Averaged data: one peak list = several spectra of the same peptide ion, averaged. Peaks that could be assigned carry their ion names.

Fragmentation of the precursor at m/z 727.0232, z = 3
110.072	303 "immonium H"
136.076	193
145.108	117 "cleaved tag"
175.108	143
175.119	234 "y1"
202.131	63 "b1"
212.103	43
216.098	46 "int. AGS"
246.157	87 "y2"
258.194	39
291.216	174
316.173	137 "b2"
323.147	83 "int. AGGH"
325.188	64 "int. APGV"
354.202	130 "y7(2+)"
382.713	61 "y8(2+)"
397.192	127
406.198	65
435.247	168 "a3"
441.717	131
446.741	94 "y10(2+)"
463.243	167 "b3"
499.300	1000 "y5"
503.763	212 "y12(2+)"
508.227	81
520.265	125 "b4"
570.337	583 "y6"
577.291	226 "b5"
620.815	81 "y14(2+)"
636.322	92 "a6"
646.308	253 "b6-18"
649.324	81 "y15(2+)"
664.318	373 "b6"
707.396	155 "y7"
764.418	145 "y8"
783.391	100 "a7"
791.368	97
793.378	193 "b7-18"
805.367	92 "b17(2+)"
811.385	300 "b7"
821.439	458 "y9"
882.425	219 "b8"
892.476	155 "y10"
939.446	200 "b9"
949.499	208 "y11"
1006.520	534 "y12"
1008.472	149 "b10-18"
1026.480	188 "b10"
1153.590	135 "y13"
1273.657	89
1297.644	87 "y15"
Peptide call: [iTRAQ4plex]-GNFGGSFAGSFGGAGGHAPGVAR
Confidence: very high, 99%
Mods: an iTRAQ 4-plex tag on the N-terminus | Calculated mass: 2178.0477 Da | Explained intensity: 87% | Cleavages seen: 20 of 22 | Residues the ladder does not order: P19-V21

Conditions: The specimen is from Plasmodium falciparum. Fragmentation was carried out by HCD.